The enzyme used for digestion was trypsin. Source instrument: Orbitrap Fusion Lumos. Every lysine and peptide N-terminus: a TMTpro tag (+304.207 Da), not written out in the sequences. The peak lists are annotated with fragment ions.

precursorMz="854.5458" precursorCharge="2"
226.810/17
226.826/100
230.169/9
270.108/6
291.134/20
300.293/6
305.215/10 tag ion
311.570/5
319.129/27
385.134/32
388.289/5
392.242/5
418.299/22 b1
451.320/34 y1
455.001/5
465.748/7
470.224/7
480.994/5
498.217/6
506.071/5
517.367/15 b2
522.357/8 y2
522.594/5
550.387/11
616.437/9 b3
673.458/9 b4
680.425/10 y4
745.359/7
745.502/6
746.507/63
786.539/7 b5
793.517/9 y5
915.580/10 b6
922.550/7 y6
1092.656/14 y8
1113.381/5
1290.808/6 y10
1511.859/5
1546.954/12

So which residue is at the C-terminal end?
Lysine (K)

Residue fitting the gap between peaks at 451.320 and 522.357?
gap=71.037; residue=alanine (A); residue mass=71.037

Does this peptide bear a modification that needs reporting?
No modification to report.

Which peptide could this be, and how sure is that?
LVVGLEIGTAK (confidence 99%)